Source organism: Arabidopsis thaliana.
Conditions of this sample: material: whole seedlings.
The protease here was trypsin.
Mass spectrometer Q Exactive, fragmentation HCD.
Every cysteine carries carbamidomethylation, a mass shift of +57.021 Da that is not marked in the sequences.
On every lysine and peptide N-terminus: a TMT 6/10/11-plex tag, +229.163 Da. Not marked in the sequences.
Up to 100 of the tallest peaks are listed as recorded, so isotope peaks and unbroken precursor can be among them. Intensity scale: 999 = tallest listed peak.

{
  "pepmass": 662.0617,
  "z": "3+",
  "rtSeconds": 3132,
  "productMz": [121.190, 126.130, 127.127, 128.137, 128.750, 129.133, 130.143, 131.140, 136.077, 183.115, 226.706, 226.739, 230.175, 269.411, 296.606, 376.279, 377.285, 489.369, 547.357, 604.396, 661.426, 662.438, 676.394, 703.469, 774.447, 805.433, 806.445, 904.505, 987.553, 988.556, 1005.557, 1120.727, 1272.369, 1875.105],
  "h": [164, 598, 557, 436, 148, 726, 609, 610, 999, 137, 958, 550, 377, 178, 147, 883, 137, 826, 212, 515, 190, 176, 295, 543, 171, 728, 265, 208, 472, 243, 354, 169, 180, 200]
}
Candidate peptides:
  LGFEEVTYIVDLK 99%
Mods: only the fixed ones; Formula: C88[13C]8H152N16[15N]2O26; Precursor error: +15.0 ppm; Backbone bonds with an ion: 9 of 12; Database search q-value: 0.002; From protein: Sterol carrier protein 2 (SCP2, Q9FMN0); Taxon: Arabidopsis thaliana
Annotation: 136.077 = Imm-Y; 376.279 = y1+; 489.369 = y2+; 805.433 = b5+; 129.133 = tag reporter; 131.140 = tag reporter; 130.143 = tag reporter; 126.130 = tag reporter; 127.127 = tag reporter; 703.469 = y4+; 604.396 = y3+; 987.553 = b7-H2O+; 128.137 = tag reporter; 230.175 = intact tag; 1005.557 = b7+; 676.394 = b4+; 806.445 = b5+ isotope; 988.556 = b7-H2O+ isotope; 547.357 = b3+; 904.505 = b6+; 377.285 = y1+ isotope